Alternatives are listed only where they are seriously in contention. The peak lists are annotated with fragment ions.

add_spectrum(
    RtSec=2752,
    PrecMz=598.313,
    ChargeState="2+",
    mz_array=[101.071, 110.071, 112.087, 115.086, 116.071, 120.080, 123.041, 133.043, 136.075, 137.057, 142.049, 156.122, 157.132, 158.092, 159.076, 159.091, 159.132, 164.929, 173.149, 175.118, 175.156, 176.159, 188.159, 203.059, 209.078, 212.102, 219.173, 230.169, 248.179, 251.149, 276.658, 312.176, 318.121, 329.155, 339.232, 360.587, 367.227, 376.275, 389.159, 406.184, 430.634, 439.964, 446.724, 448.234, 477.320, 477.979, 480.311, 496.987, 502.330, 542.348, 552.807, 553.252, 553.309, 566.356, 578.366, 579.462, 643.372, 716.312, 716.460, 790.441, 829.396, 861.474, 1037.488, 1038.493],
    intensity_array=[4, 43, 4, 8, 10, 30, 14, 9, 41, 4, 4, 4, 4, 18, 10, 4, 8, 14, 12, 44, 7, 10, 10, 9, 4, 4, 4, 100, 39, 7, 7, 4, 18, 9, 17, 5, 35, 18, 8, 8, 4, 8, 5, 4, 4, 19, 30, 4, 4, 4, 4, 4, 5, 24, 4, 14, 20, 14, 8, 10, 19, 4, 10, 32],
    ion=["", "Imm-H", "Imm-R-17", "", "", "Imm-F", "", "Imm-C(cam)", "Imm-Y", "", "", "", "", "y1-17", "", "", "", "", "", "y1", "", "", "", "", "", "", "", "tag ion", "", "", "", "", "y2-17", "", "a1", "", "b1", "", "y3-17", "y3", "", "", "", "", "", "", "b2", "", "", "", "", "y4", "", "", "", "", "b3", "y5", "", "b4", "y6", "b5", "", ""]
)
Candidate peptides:
#1 (tmt)-HLYFAC(cam)R (confident, 99%)
PTMs: a TMT 6/10/11-plex tag on the N-terminus and carbamidomethylation on C6
Calculated monoisotopic mass: 1194.6171 Da
Bond coverage: 6 of 6
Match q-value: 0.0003
From protein: Golgi apparatus protein 1 (Glg1, Q61543)
Taxon: Mus musculus
Neutral mass: 1194.611 Da

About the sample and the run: The material is from Mus musculus. Conditions of this sample: material: CD4+ T cell blasts; extract: streptavidin affinity purification; mixed: p110δ-AviTag vs control pull-down, unstimulated vs TCR-stimulated. Proteins were cut into peptides with trypsin. Fragmentation by HCD; spectra measured on Q Exactive Plus.